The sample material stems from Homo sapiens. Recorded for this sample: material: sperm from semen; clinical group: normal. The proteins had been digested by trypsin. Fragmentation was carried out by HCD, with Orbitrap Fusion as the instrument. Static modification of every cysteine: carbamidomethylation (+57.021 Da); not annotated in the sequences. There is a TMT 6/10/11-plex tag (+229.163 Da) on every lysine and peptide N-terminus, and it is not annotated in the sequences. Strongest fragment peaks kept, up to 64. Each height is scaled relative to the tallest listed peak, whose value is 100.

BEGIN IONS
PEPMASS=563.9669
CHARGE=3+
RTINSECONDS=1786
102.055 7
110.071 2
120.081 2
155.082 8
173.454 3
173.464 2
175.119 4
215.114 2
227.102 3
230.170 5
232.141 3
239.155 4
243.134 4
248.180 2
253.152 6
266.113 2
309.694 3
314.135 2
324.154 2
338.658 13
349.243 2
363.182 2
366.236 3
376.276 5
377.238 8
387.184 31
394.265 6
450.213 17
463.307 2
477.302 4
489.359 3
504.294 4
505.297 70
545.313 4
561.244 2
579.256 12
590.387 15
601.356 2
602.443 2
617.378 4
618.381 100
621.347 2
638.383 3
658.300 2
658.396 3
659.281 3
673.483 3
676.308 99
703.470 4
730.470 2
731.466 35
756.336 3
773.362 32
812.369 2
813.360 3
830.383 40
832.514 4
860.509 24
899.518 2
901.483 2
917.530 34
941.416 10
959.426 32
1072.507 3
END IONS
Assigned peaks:
y1 +R 175.119
y2 +G 232.141
y3 +M 363.182
y4 +S 450.213
y5 +E 579.256
y6 +P 676.308
y6++ 338.658
y7 +P 773.362
y7++ 387.184
y8 +G 830.383
y9 +E 959.426
y10 +L 1072.507
b1 +F 377.238
b2 +Q 505.297
b3 +L 618.381
b4 +L 731.466
b5 +E 860.509
b6 +G 917.530
y2-NH3 215.114
y5-H2O 561.244
y6-H2O 658.300
y6-NH3 659.281
y7-NH3 756.336
y8-H2O 812.369
y8-NH3 813.360
y9-H2O 941.416
b3-NH3 601.356
b6-H2O 899.518
a1 349.243
a2 477.302
a3 590.387
a4 703.470
a5 832.514
internal GP 155.082
internal PE 227.102
internal LE 243.134
internal PES 314.135
internal PPE 324.154
imm(E) 102.055
imm(F) 120.081
whole tag 230.170
Plausible peptides:
1. FQLLEGPPESMGR, confident
PTMs: only the fixed ones; Elemental formula: C72[13C]4H121N18[15N]O22S; Theoretical neutral mass: 1688.8759 Da; Backbone bonds with an ion: 12 of 12; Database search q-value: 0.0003; Precursor neutral mass: 1688.879 Da; Order taken from the database: none